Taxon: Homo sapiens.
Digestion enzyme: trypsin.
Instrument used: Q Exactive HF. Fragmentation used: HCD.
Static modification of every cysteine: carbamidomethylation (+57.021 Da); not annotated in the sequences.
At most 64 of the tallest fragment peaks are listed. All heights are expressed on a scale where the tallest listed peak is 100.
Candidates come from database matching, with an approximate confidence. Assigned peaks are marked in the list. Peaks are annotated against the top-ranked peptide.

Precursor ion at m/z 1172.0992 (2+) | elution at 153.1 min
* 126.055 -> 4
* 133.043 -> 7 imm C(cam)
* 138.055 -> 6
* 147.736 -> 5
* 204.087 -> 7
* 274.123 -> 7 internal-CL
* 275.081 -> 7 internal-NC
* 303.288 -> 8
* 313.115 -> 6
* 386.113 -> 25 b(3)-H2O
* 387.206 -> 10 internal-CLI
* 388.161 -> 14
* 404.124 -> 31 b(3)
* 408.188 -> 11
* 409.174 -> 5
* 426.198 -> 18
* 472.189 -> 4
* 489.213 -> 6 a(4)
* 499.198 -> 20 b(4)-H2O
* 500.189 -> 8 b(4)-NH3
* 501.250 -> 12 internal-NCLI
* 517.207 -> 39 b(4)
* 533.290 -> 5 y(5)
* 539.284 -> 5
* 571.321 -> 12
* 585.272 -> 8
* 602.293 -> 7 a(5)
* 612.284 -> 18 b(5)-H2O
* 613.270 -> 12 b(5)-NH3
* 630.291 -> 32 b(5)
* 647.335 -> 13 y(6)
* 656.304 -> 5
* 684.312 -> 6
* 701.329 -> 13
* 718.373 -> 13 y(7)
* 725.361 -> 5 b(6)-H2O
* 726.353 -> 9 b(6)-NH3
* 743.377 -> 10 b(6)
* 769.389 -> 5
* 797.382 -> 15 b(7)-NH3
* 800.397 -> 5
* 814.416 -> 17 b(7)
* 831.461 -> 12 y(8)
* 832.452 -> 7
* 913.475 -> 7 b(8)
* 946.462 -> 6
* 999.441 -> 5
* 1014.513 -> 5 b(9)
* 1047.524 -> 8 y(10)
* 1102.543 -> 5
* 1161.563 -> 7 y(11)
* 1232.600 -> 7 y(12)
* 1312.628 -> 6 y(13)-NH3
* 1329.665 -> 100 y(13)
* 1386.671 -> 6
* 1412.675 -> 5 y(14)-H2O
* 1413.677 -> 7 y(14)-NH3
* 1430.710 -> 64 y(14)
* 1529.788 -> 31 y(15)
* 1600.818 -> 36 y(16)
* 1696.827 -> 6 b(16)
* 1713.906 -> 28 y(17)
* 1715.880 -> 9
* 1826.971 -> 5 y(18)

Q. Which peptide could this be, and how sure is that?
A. ENCLILAVTPANTDLANSDALK
Confidence: very high, 99%

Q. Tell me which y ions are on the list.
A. y5, y6, y7, y8, y10, y11, y12, y13, y14, y15, y16, y17 and y18.

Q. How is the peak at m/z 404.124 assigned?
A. m/z 404.124 corresponds to b(3), i.e. the first 3 residues (ENC), charge 1+.

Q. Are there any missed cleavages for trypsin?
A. It has none.

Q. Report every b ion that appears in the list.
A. b3, b4, b5, b6, b7, b8, b9 and b16.